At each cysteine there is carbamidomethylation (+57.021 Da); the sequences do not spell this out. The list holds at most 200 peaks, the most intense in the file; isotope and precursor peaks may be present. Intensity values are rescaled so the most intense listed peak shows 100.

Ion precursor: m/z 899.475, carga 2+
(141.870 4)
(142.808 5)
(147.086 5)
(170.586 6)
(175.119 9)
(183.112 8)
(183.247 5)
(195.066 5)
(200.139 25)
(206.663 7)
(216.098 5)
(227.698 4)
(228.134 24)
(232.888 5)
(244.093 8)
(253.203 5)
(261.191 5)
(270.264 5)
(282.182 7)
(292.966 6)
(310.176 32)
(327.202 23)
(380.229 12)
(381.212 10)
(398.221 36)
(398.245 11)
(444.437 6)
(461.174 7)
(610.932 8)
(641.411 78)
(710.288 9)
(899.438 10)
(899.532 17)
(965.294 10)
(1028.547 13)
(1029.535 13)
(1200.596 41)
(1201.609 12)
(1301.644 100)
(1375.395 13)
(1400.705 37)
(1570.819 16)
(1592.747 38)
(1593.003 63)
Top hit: QVVAVTGDGTNDGPALKR
Estimated probability: 90%
Close rivals: -
Formula: C75H128N24O27
Calculated monoisotopic mass: 1796.9381 Da
Share of listed intensity explained: 58%
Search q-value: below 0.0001
Fragment matches: y1 = 175.119 | a2 = 200.139 | int TN = 216.098 | b2 = 228.134 | int PAL = 282.182 | b3-NH3 = 310.176 | b3 = 327.202 | b4-H2O = 380.229 | b4-NH3 = 381.212 | y6 = 641.411 | y10 = 1028.547 | y12 = 1200.596 | y12 iso1 = 1201.609 | y13 = 1301.644 | y14 = 1400.705 | y16 = 1570.819

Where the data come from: Species sampled: Schistosoma mansoni. Recorded for this sample: material: esophageal fragment of adult worm; time: adult, 45 days after mouse infection. The digestion used trypsin. Instrument = Q Exactive HF.